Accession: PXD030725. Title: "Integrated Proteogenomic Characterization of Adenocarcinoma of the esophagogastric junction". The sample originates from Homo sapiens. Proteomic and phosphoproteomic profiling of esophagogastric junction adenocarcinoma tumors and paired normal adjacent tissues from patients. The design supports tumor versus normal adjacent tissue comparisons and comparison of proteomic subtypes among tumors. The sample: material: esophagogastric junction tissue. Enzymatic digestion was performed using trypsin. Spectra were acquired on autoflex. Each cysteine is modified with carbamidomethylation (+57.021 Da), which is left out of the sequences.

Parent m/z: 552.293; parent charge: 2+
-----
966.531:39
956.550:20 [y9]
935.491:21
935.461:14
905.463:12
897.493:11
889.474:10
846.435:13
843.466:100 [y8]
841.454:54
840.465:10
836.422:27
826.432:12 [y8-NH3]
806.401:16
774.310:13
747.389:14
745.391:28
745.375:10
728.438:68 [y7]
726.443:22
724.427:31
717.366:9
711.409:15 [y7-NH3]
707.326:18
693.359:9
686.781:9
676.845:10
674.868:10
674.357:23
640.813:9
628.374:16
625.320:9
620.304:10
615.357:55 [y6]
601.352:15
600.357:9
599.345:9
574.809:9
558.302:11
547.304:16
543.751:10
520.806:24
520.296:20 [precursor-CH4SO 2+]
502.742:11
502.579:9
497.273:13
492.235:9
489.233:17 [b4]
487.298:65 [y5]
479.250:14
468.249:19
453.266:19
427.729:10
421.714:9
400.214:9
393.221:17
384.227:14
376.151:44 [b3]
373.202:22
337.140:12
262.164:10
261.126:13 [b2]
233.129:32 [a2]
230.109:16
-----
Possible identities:
1. M(+15.99)LDLQGAALR, 99%
PTMs: oxidation on M1; Formula: C46H82N14O15S; Explained intensity: 37%; Source protein: ABI gene family member 3 (ABI3, Q9P2A4); Location: 75-84; Precursor neutral mass: 1102.571 Da; Order taken from the database: G6-R10